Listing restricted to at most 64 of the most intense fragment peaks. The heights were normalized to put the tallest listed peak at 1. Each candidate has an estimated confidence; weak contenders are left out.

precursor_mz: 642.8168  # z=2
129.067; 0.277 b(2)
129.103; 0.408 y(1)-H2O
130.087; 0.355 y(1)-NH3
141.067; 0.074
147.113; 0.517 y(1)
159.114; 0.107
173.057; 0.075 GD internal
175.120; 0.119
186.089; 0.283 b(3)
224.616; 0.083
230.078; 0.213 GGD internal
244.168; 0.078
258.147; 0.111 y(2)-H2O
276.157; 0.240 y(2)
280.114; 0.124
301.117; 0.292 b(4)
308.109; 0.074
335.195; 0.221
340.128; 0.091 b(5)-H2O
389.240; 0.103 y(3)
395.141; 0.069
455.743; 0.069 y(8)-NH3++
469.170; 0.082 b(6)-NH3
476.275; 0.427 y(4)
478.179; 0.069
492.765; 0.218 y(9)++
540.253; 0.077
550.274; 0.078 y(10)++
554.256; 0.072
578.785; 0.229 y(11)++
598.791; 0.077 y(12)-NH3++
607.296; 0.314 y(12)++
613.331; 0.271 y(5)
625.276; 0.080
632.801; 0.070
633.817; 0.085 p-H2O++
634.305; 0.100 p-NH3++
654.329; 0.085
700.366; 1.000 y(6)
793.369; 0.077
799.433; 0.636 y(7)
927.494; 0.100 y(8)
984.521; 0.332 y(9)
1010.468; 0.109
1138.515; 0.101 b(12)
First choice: AGGDGQVSHSLEK
Match probability: 99%
PTMs: none | Elemental formula: C52H85N17O21 | Theoretical neutral mass: 1283.6106 Da | Matched intensity: 82% | Backbone bonds with an ion: 12 of 12 | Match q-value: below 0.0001 | Order not shown by the fragments: none

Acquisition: Species sampled: Arabidopsis thaliana. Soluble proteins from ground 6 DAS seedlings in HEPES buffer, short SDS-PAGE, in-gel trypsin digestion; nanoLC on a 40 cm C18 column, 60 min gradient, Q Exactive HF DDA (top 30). The sample: strain: Col-0; genotype: wild type; material: seedlings (cotyledons); treatment: lincomycin; time: 6 days after sowing; extract: soluble protein fraction. Digested with trypsin.